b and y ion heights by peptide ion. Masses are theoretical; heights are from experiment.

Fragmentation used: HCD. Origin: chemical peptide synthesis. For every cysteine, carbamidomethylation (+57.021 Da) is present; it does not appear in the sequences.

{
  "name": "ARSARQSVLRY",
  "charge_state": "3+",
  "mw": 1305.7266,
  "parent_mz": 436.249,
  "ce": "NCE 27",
  "productMz": [158.0924, 182.0812, 226.1368, 228.1455, 271.6615, 275.6710, 315.1775, 335.6908, 338.1823, 379.2068, 386.2146, 428.7410, 451.2664, 461.2669, 485.2831, 496.7854, 540.3015, 542.3157, 550.3348, 637.3668, 765.4254],
  "I": [20, 180, 10, 110, 709, 20, 60, 120, 90, 110, 130, 370, 470, 30, 410, 130, 999, 120, 200, 260, 180],
  "ion": ["b3^2+", "y1", "y3^2+", "b2", "b5^2+", "y4^2+", "b3", "b6^2+", "y2", "b7^2+", "b4", "b8^2+", "y3", "y7^2+", "b9^2+", "y8^2+", "y9^2+", "b5", "y4", "y5", "y6"]
}

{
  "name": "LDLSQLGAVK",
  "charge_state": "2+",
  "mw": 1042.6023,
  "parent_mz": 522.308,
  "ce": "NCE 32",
  "productMz": [147.1128, 229.1183, 244.1656, 246.1812, 308.1949, 317.2183, 342.2024, 374.2398, 408.2529, 429.2344, 487.3239, 557.2930, 615.3824, 670.3770, 702.4145, 815.4985, 930.5255],
  "I": [220, 769, 20, 140, 20, 70, 90, 340, 70, 40, 270, 40, 250, 20, 999, 799, 629],
  "ion": ["y1", "b2", "y5^2+", "y2", "y6^2+", "y3", "b3", "y4", "y8^2+", "b4", "y5", "b5", "y6", "b6", "y7", "y8", "y9"]
}

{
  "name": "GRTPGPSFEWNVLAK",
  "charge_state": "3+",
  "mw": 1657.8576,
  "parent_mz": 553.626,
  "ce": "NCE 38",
  "productMz": [147.1128, 218.1499, 283.6559, 315.1775, 327.1719, 331.2340, 400.7061, 412.2303, 430.3024, 469.2518, 544.3453, 615.2885, 624.3246, 653.3365, 730.4246, 800.4050, 859.4672, 929.4476, 1006.5356, 1093.5676],
  "I": [200, 310, 80, 150, 50, 340, 40, 20, 160, 999, 240, 20, 20, 350, 330, 110, 170, 130, 50, 30],
  "ion": ["y1", "y2", "b6^2+", "b3", "b7^2+", "y3", "b8^2+", "b4", "y4", "b5", "y5", "b11^2+", "y11^2+", "b7", "y6", "b8", "y7", "b9", "y8", "y9"]
}

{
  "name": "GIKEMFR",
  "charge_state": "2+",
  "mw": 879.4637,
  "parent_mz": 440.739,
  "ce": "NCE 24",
  "productMz": [171.1128, 175.1190, 299.2078, 322.1874, 355.6863, 412.2284, 428.2504, 453.2278, 559.2908, 582.2704, 710.3654],
  "I": [100, 50, 20, 50, 999, 60, 60, 220, 10, 679, 609],
  "ion": ["b2", "y1", "b3", "y2", "y5^2+", "y6^2+", "b4", "y3", "b5", "y4", "y5"]
}

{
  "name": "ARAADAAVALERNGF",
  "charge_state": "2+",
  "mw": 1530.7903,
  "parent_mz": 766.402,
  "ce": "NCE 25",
  "productMz": [166.0863, 228.1455, 299.1826, 370.2197, 485.2467, 493.2518, 556.2838, 598.3307, 622.2944, 627.3209, 655.3522, 683.8629, 726.3893, 735.3784, 797.4265, 806.4155, 905.4839, 910.5105, 976.5211, 1039.5531, 1047.5582, 1162.5851, 1304.6593],
  "I": [30, 90, 20, 20, 999, 180, 30, 130, 40, 60, 60, 90, 90, 60, 60, 60, 40, 30, 70, 110, 599, 50, 80],
  "ion": ["y1", "b2", "b3", "b4", "b5", "y4", "b6", "b12^2+", "y5", "b7", "b13^2+", "b14^2+", "b8", "y6", "b9", "y7", "y8", "b10", "y9", "b11", "y10", "y11", "y13"]
}

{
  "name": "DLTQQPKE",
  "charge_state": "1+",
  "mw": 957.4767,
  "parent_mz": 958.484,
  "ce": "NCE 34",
  "productMz": [229.1183, 276.1554, 330.1660, 373.2082, 458.2245, 501.2667, 586.2831, 629.3253, 683.3359, 730.3730, 843.4570],
  "I": [290, 230, 200, 999, 160, 100, 190, 50, 10, 90, 50],
  "ion": ["b2", "y2", "b3", "y3", "b4", "y4", "b5", "y5", "b6", "y6", "y7"]
}

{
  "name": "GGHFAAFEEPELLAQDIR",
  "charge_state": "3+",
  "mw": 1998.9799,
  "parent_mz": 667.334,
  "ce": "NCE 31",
  "productMz": [175.1190, 252.1091, 288.2030, 344.6637, 399.1775, 403.2299, 409.1850, 414.7505, 470.2146, 473.7063, 522.2327, 527.7982, 531.2885, 541.2518, 586.7540, 602.3256, 643.2960, 688.3202, 699.8381, 715.4097, 817.3628, 828.4938, 946.4053, 957.5364, 1054.5891, 1172.5007, 1183.6317, 1285.5848],
  "I": [150, 130, 769, 10, 110, 110, 20, 10, 210, 30, 50, 290, 300, 360, 70, 999, 50, 300, 10, 729, 310, 460, 450, 200, 380, 160, 10, 50],
  "ion": ["y1", "b3", "y2", "b7^2+", "b4", "y3", "b8^2+", "y7^2+", "b5", "b9^2+", "b10^2+", "y9^2+", "y4", "b6", "b11^2+", "y5", "b12^2+", "b7", "b13^2+", "y6", "b8", "y7", "b9", "y8", "y9", "b11", "y10", "b12"]
}

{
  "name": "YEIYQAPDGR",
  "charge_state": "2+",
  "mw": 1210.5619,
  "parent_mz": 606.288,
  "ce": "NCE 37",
  "productMz": [175.1190, 232.1404, 293.1132, 347.1674, 406.1973, 444.2201, 515.2573, 643.3158, 806.3792, 919.4632, 1048.5059],
  "I": [70, 789, 999, 50, 80, 280, 390, 320, 629, 350, 60],
  "ion": ["y1", "y2", "b2", "y3", "b3", "y4", "y5", "y6", "y7", "y8", "y9"]
}

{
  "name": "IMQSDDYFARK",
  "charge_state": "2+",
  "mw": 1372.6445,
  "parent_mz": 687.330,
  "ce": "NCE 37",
  "productMz": [147.1128, 245.1318, 303.2139, 342.6950, 373.1904, 374.2510, 400.2085, 501.2380, 521.3195, 565.2673, 630.7875, 684.3828, 799.4097, 914.4366, 1001.4687, 1129.5272, 1260.5677],
  "I": [50, 160, 80, 40, 50, 150, 20, 30, 250, 30, 50, 659, 410, 270, 999, 470, 160],
  "ion": ["y1", "b2", "y2", "y5^2+", "b3", "y3", "y6^2+", "y8^2+", "y4", "y9^2+", "y10^2+", "y5", "y6", "y7", "y8", "y9", "y10"]
}

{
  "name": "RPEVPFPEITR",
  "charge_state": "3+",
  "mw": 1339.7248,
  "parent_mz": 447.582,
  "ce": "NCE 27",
  "productMz": [175.1190, 254.1611, 276.1666, 290.1661, 308.1767, 383.2037, 389.2507, 482.2722, 518.2933, 579.3250, 615.3461, 726.3933, 762.4145, 859.4672],
  "I": [30, 20, 30, 120, 529, 110, 150, 999, 180, 30, 939, 310, 40, 20],
  "ion": ["y1", "b2", "y2", "b5^2+", "y5^2+", "b3", "y3", "b4", "y4", "b5", "y5", "b6", "y6", "y7"]
}

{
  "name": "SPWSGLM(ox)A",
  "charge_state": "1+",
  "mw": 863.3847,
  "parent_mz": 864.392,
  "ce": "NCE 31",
  "productMz": [185.0921, 237.0903, 350.1744, 371.1714, 407.1959, 458.2034, 494.2279, 515.2249, 628.3090, 680.3073, 775.3444, 777.3600],
  "I": [360, 999, 160, 849, 140, 549, 390, 410, 619, 120, 160, 190],
  "ion": ["b2", "y2", "y3", "b3", "y4", "b4", "y5", "b5", "b6", "y6", "b7", "y7"]
}

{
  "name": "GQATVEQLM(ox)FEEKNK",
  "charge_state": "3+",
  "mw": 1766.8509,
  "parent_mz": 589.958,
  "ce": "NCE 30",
  "productMz": [147.1128, 186.0873, 257.1244, 261.1557, 358.1721, 389.2507, 397.7058, 471.2235, 518.2933, 527.7655, 591.7948, 656.3161, 705.8503, 756.3741, 791.8927, 794.4043, 941.4397, 1054.5238, 1182.5823, 1311.6249],
  "I": [100, 949, 180, 160, 40, 130, 20, 60, 120, 70, 130, 430, 370, 519, 999, 230, 190, 160, 80, 80],
  "ion": ["y1", "b2", "b3", "y2", "b4", "y3", "y6^2+", "y7^2+", "y4", "y8^2+", "y9^2+", "y10^2+", "y11^2+", "y12^2+", "y13^2+", "y6", "y7", "y8", "y9", "y10"]
}

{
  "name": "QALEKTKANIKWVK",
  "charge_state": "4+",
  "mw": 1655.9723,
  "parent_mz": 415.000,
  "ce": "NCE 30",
  "productMz": [147.1128, 200.1030, 246.1812, 313.1870, 363.2256, 394.2449, 405.9239, 409.2469, 429.7634, 432.2605, 442.2296, 448.9381, 486.6328, 493.8109, 504.2962, 510.3118, 544.3348, 549.3193, 560.3555, 608.3823, 672.9036, 787.4825, 858.5196],
  "I": [999, 34, 146, 67, 79, 101, 168, 123, 180, 460, 45, 90, 326, 191, 146, 292, 292, 90, 135, 180, 168, 56, 90],
  "ion": ["y1", "b2", "y2", "b3", "y9^3+", "y6^2+", "y10^3+", "b11^3+", "y7^2+", "y3", "b4", "y11^3+", "y12^3+", "y8^2+", "b13^3+", "y13^3+", "y9^2+", "b10^2+", "y4", "y10^2+", "y11^2+", "y6", "y7"]
}

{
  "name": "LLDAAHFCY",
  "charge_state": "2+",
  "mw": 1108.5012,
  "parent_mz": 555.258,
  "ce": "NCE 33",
  "productMz": [182.0812, 227.1754, 342.1118, 342.2024, 489.1802, 498.7158, 621.3355, 626.2391, 697.2762, 768.3134, 883.3403, 928.4346, 996.4244],
  "I": [100, 280, 90, 100, 80, 10, 50, 400, 150, 180, 999, 40, 300],
  "ion": ["y1", "b2", "y2", "b3", "y3", "y8^2+", "b6", "y4", "y5", "y6", "y7", "b8", "y8"]
}